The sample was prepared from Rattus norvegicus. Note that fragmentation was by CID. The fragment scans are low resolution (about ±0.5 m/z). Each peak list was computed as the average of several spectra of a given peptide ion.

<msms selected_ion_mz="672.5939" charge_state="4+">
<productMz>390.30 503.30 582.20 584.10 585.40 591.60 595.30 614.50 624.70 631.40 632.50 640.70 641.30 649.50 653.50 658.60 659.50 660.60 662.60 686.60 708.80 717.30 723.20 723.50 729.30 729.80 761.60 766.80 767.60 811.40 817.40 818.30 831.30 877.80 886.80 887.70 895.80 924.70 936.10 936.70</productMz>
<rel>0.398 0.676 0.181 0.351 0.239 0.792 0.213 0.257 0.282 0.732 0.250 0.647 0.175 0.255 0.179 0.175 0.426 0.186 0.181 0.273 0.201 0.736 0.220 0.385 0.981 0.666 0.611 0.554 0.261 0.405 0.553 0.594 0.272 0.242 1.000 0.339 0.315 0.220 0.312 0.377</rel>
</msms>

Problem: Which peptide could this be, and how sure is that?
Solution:
* ELRDVEGVEEVHELHVWQLAGSR (confidence 0.99)

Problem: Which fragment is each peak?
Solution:
m/z 390.30: y4+
m/z 503.30: y5+
m/z 631.40: y6+
m/z 817.40: y7+
m/z 717.30: y12++
m/z 831.30: y14++
m/z 895.80: y15++
m/z 649.50: y17+++
m/z 761.60: b13++
m/z 818.30: b14++
m/z 886.80: b15++
m/z 936.10: b16++
m/z 729.30: b18+++
m/z 595.30: b5-H2O+
m/z 585.40: a5+ or b15-H2O+++
m/z 686.60: b17+++ or y18-H2O+++
m/z 766.80: y13++ or b19+++
m/z 632.50: y6+ isotope

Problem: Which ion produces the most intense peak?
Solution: For m/z 886.80, the assignment is b15++: the first 15 residues (ELRDVEGVEEVHELH), charge 2+.